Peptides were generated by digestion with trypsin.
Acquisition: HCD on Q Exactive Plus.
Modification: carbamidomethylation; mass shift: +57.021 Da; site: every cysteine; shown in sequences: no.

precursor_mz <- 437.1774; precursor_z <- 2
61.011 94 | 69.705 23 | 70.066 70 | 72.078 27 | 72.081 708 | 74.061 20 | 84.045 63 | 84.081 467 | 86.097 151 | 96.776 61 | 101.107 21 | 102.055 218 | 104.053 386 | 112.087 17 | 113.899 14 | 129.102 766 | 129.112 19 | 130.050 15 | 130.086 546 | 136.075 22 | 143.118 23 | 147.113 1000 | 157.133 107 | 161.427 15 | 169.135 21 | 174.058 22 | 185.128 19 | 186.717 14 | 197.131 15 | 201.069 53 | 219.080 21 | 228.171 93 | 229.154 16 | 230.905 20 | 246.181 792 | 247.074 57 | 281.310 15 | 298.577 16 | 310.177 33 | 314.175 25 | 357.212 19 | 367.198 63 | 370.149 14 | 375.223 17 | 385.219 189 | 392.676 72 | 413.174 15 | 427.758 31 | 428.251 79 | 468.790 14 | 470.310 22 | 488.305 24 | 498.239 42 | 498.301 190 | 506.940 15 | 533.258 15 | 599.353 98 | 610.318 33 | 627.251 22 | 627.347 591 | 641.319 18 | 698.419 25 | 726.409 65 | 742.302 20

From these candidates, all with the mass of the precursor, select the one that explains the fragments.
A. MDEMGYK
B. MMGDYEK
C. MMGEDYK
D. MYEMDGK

Answer A: MDEMGYK. How many b and y ions match? 6 for A, 2 for B, 3 for C and 2 for D.

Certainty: very high, 99%
Fragment assignments:
147.11 → y1
310.18 → y2
367.20 → y3
498.24 → y4
742.30 → y6
247.07 → b2
129.10 → y1-18
130.09 → y1-17
219.08 → a2
84.05 → immonium E-18
84.08 → immonium K-17
101.11 → immonium K
102.06 → immonium E
104.05 → immonium M
136.08 → immonium Y